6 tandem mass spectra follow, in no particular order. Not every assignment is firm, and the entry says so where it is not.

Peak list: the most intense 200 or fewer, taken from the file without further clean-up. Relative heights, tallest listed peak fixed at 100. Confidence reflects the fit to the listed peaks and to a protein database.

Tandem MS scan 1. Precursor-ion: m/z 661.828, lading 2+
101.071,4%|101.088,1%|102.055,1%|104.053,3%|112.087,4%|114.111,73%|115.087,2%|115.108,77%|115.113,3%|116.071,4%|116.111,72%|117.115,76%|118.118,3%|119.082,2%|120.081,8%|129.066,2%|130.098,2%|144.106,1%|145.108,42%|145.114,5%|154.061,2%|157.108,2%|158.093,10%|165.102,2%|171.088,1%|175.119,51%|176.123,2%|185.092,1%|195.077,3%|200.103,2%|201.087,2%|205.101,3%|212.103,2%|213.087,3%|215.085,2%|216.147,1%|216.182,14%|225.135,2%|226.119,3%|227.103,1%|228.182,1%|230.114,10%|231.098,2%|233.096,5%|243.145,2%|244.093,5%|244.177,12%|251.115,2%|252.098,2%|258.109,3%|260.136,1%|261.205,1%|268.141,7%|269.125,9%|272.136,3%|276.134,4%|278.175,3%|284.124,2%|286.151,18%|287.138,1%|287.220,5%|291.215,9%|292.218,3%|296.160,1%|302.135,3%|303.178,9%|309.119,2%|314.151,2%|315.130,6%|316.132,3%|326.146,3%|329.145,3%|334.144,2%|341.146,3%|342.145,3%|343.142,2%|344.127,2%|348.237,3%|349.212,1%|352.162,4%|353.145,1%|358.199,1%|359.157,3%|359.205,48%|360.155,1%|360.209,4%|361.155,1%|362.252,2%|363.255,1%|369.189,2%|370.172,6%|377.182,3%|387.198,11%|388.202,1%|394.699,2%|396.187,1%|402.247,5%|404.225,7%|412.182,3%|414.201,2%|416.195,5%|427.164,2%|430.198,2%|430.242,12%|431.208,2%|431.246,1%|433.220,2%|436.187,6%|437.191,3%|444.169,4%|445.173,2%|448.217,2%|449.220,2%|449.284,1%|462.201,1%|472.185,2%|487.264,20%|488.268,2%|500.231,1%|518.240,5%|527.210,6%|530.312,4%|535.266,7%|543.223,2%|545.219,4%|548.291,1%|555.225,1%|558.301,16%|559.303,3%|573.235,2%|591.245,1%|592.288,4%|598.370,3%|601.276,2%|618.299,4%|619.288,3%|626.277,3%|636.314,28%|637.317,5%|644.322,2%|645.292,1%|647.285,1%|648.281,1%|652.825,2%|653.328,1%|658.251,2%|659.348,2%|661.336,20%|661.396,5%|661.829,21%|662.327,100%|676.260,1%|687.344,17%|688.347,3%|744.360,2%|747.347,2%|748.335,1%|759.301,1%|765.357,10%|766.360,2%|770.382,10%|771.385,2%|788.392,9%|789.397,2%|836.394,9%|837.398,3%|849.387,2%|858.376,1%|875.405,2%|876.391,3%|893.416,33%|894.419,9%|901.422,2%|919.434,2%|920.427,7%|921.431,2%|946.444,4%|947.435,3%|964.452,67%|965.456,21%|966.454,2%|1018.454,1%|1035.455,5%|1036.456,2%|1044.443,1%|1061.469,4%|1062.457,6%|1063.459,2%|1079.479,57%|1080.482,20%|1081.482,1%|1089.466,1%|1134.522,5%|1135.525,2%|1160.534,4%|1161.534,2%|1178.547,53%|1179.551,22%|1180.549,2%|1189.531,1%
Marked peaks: 175.119 (y1); 893.416 (y7); 964.452 (y8); 1079.479 (y9); 244.177 (b1); 359.205 (b2); 430.242 (b3); 1035.455 (b8); 157.108 (y1-H2O); 158.093 (y1-NH3); 875.405 (y7-H2O); 876.391 (y7-NH3); 946.444 (y8-H2O); 1061.469 (y9-H2O); 1062.457 (y9-NH3); 216.182 (a1); 402.247 (a3); 652.825 (p-H2O 2+); 661.829 (p 2+); 101.071 (imm. Q); 104.053 (imm. M); 112.087 (imm. R-NH3); 145.108 (intact tag); 114.111 (reporter ion); 115.108 (reporter ion); 115.113 (reporter ion); 116.111 (reporter ion); 117.115 (reporter ion); 118.118 (reporter ion isotope); 176.123 (y1 isotope); 360.209 (b2 isotope); 431.246 (b3 isotope); 653.328 (p-H2O 2+ isotope); 894.419 (y7 isotope); 965.456 (y8 isotope); 966.454 (y8 2nd isotope); 1036.456 (b8 isotope); 1063.459 (y9-NH3 isotope); 1080.482 (y9 isotope); 1081.482 (y9 2nd isotope)
Peptide call: (itraq4)-VDATNM(ox)DQIR (prob. 30%)

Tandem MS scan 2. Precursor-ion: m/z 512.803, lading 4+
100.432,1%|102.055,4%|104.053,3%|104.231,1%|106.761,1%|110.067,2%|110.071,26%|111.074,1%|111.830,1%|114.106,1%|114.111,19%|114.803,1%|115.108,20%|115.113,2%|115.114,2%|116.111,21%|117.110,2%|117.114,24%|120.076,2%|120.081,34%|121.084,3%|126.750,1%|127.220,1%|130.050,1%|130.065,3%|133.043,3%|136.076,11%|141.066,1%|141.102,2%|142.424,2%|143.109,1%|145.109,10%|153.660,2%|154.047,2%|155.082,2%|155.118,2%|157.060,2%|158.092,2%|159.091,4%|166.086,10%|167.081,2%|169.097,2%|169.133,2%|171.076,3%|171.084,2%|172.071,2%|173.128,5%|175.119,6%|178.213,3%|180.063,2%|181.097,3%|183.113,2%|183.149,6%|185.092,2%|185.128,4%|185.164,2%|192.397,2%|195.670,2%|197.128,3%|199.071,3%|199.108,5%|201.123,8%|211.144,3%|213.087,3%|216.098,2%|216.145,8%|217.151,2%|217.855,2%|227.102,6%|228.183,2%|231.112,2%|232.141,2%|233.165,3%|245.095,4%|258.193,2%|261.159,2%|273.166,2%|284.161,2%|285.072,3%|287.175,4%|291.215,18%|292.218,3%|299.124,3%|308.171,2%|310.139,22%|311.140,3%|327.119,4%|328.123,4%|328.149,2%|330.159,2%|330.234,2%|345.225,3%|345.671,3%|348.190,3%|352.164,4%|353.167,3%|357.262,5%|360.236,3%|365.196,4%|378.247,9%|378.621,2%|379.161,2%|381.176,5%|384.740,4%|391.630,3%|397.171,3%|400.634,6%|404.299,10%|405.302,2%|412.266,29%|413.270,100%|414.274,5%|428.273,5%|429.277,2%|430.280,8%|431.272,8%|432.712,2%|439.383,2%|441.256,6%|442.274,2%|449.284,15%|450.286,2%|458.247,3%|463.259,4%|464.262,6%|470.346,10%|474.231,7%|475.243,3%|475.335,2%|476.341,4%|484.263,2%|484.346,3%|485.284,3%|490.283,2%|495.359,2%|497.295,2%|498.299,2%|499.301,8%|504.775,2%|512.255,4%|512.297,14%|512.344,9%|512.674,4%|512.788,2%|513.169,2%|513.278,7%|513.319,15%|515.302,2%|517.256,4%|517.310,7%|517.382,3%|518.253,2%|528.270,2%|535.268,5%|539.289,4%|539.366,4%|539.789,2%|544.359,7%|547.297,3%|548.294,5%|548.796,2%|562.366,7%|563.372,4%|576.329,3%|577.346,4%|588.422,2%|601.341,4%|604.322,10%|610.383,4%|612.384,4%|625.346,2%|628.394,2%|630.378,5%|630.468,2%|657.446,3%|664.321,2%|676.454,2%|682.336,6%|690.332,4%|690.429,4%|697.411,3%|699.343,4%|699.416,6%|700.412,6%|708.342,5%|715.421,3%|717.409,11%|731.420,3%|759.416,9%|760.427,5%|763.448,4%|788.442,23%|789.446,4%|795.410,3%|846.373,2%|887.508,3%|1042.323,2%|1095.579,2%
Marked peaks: -
Peptide call: no peptide assigned

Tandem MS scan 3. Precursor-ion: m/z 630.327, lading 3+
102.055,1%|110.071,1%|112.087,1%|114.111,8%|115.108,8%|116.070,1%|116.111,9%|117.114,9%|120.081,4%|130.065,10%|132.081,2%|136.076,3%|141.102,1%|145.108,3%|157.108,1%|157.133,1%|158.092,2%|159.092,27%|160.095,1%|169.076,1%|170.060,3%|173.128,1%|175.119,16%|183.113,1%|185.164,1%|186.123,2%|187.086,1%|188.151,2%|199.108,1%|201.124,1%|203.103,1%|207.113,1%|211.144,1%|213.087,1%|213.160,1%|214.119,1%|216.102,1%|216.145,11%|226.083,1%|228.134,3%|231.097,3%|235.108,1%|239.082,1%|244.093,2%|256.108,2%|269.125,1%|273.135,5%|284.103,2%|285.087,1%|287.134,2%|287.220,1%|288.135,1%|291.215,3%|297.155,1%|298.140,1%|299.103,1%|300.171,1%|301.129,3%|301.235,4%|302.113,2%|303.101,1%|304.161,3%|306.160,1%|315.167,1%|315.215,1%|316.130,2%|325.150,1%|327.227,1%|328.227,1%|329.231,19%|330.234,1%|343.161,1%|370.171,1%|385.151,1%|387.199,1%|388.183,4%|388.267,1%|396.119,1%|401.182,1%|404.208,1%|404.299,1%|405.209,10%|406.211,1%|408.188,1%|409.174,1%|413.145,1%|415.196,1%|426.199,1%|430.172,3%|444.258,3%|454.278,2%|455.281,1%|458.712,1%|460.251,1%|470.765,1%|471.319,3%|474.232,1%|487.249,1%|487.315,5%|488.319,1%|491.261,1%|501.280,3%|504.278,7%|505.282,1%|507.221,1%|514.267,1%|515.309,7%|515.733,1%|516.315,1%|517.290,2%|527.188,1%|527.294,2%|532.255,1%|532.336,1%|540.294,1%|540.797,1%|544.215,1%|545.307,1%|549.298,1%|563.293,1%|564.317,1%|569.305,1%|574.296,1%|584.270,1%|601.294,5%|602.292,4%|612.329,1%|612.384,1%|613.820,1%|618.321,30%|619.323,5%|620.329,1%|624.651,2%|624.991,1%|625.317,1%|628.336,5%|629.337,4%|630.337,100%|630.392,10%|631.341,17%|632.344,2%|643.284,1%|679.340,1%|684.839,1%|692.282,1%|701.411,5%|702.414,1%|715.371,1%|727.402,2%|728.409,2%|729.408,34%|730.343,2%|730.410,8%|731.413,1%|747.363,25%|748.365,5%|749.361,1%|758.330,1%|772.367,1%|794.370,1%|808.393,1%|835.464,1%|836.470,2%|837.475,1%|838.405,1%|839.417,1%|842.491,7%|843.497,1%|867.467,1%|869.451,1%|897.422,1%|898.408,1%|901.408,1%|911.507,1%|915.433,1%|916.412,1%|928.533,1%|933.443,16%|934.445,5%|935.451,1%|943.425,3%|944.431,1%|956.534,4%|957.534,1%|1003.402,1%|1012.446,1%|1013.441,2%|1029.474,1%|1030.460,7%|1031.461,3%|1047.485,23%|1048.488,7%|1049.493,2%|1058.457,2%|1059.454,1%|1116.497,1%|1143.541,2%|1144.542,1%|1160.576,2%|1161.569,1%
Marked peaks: -
Peptide call: no confident match

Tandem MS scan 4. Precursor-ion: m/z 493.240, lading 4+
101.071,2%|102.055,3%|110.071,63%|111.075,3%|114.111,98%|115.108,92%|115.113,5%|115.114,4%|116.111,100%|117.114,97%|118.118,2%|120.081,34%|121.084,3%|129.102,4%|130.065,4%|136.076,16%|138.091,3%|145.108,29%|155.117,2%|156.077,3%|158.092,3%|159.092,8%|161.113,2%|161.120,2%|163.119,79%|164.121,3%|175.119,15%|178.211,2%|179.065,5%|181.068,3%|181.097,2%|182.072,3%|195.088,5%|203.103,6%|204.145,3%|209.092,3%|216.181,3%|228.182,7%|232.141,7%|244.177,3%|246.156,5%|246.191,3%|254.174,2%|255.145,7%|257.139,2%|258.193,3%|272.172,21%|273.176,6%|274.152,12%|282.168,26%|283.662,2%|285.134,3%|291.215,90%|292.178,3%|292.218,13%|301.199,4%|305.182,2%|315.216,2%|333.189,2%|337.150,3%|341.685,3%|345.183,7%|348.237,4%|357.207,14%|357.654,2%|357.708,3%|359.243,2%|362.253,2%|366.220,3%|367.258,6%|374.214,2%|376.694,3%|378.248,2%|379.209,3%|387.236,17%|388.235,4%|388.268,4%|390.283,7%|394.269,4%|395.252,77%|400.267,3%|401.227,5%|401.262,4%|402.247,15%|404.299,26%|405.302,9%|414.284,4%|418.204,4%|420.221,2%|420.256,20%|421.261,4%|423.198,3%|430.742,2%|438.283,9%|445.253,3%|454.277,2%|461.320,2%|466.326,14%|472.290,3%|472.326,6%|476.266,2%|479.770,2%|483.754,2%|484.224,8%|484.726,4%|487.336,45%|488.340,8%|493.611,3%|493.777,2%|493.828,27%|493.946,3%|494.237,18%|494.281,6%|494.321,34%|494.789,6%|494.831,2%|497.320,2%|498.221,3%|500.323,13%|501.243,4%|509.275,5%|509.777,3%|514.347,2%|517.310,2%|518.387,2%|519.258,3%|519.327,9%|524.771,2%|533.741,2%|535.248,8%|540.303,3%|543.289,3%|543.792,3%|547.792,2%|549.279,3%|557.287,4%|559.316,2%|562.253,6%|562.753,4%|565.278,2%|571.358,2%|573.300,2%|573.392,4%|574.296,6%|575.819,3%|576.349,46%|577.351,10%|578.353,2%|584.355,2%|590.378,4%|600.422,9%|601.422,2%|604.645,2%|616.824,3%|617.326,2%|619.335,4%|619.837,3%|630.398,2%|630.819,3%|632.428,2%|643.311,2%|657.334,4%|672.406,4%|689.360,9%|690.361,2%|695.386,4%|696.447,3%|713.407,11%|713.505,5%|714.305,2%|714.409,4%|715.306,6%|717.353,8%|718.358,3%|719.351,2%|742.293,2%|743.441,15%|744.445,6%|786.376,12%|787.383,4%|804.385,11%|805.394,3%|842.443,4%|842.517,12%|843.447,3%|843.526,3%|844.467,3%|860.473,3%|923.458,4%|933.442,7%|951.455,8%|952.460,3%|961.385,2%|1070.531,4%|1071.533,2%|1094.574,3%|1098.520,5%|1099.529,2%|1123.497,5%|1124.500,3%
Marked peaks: -
Peptide call: no reliable match

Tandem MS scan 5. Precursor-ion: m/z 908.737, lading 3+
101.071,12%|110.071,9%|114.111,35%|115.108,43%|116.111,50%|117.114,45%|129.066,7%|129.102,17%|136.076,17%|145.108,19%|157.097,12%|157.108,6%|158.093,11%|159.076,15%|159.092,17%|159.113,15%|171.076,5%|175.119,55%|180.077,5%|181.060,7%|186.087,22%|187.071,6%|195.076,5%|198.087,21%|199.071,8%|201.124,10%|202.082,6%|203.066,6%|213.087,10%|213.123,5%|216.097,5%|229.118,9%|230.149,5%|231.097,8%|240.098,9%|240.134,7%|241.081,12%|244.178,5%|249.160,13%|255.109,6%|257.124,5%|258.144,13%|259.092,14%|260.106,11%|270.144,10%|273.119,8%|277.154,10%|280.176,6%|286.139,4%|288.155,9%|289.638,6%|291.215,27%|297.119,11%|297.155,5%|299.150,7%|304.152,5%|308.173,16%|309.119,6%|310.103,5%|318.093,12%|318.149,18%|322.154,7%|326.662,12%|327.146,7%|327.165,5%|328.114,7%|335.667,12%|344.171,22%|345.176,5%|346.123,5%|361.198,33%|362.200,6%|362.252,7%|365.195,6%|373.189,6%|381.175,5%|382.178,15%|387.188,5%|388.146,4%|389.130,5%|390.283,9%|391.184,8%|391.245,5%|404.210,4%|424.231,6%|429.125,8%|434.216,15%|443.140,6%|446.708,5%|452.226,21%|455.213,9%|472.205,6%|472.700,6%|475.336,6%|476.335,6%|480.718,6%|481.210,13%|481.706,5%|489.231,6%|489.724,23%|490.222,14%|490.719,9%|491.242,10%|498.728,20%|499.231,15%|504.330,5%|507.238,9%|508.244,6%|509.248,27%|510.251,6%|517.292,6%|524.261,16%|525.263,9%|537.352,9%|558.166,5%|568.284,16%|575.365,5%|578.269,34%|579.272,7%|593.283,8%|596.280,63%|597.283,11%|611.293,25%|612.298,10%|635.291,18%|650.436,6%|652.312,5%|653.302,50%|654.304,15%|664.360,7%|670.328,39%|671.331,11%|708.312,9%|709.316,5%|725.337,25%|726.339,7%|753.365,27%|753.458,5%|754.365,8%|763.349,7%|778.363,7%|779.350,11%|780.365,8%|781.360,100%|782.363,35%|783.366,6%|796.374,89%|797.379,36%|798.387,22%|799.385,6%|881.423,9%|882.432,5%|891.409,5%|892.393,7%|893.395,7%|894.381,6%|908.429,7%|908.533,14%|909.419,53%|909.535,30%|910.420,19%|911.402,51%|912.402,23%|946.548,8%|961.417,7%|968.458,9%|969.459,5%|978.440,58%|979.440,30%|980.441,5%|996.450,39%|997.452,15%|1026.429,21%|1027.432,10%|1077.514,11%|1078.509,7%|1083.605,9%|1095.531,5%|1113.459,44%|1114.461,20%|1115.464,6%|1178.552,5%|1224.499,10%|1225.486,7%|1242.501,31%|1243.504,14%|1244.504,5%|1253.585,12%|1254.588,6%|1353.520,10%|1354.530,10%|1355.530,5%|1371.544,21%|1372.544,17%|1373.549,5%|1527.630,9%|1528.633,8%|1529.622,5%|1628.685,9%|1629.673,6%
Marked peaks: -
Peptide call: no reliable match

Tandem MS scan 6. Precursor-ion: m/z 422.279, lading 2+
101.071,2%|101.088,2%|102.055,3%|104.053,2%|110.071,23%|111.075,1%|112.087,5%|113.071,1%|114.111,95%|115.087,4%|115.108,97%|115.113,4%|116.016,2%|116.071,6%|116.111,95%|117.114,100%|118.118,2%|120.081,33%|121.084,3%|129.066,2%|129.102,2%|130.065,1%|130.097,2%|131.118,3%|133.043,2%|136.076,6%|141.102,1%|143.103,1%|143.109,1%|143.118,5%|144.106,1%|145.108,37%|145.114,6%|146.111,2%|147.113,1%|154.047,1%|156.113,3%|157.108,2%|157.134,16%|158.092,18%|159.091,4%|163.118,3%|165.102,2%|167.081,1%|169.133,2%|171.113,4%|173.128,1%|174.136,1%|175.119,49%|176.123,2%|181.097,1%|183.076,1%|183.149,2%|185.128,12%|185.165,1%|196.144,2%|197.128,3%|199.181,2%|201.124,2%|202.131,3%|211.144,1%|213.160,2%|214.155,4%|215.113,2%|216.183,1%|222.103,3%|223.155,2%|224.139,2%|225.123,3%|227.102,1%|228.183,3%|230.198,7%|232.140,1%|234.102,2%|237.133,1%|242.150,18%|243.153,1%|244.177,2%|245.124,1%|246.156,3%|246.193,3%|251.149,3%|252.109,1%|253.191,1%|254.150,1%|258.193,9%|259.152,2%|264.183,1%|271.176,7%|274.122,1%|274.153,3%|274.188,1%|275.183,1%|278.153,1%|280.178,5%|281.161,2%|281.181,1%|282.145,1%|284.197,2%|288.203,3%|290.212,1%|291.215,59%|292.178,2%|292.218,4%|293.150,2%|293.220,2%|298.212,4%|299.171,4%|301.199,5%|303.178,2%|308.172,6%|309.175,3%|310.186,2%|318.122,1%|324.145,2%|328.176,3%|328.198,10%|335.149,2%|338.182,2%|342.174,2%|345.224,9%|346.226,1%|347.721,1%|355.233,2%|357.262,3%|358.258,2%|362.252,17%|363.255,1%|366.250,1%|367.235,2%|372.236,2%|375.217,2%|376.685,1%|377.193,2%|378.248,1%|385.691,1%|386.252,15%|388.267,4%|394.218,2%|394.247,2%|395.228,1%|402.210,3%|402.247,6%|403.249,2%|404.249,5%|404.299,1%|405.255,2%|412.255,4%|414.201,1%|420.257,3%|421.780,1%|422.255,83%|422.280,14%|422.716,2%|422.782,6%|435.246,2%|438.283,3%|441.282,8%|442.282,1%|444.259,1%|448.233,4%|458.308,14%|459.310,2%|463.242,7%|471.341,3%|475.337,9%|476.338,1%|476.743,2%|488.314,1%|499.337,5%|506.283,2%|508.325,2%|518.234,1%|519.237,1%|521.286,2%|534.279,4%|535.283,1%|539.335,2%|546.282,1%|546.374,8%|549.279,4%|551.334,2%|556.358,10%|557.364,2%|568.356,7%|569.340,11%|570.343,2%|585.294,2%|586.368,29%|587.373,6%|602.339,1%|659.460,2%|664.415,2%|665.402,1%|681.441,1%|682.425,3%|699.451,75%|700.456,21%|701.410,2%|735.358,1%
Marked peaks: 175.119 (y1); 288.203 (y2); 345.224 (y3); 458.308 (y4); 586.368 (y6); 258.193 (b1); 386.252 (b3); 499.337 (b4); 556.358 (b5); 157.108 (y1-H2O); 158.092 (y1-NH3); 271.176 (y2-NH3); 328.198 (y3-NH3); 441.282 (y4-NH3); 569.340 (y6-NH3); 230.198 (a1); 358.258 (a3); 471.341 (a4); 422.280 (p 2+); 242.150 (int(AGL)); 284.197 (int(LGL)); 299.171 (int(AGLG)); 112.087 (imm. R-NH3); 145.108 (intact tag); 114.111 (reporter ion); 115.108 (reporter ion); 115.113 (reporter ion); 116.111 (reporter ion); 117.114 (reporter ion); 118.118 (reporter ion isotope); 146.111 (intact tag isotope); 176.123 (y1 isotope); 243.153 (int(AGL) isotope); 346.226 (y3 isotope); 422.782 (p 2+ isotope); 442.282 (y4-NH3 isotope); 459.310 (y4 isotope); 557.364 (b5 isotope); 570.343 (y6-NH3 isotope); 587.373 (y6 isotope)
Peptide call: (itraq4)-LAGLGLR (prob. 60%)

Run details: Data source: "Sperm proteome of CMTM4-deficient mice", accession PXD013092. Derived from Mus musculus. Recorded for this sample: material: sperm; itraq mix: Cmtm4 knockout and wild type. The proteins were cleaved with trypsin. Spectrometer: Q Exactive.